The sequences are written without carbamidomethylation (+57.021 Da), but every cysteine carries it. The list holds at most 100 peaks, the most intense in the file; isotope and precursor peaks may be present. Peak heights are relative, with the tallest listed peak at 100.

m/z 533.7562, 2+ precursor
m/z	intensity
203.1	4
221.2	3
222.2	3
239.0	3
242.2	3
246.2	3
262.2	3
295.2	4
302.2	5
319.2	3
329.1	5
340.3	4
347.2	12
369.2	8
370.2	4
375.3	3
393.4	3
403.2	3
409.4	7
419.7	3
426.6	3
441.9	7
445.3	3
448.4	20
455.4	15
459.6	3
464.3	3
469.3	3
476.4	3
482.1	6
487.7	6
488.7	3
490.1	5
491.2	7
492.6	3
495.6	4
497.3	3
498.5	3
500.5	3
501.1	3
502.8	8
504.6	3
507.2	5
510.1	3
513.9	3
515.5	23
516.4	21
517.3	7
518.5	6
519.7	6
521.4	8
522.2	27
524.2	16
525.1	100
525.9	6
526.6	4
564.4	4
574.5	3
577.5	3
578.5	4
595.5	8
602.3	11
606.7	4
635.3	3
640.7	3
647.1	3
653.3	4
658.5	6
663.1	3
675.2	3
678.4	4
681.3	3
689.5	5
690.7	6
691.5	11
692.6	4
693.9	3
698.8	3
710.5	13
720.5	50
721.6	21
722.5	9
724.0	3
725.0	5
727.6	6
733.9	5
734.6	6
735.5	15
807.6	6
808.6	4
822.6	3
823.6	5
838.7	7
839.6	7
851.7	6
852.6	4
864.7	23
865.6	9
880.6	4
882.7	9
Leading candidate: DSGSPTIFDK - 99%
Mods: none | Calculated mass: 1065.4979 Da | Mass error: -0.0 ppm | Bond coverage: 5 of 9 | Precursor neutral mass: 1065.498 Da | Order not fixed by the main ion series: D1-S2, G3-S4, P5-T6, D9-K10
Labelled peaks: 203.1 b2 | 242.2 b3-H2O | 262.2 y2 | 319.2 a4 | 347.2 b4 | 409.4 y3 | 522.2 y4 | 525.1 precursor-H2O++ | 658.5 b7 | 720.5 y6 | 721.6 y6 M+1 | 864.7 y8 | 865.6 y8 M+1

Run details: The biological material was derived from Selaginella moellendorffii. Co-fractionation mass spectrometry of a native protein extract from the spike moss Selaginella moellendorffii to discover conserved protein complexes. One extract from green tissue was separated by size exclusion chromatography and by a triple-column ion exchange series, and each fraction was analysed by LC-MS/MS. Conditions of this sample: run type: fraction series; material: green tissue; extract: native protein extract, size exclusion chromatography; fraction: SEC fraction 30. Protein digestion was performed with trypsin. Acquired on Orbitrap Fusion Lumos. Low-resolution MS/MS; allow 0.5 m/z on fragment masses.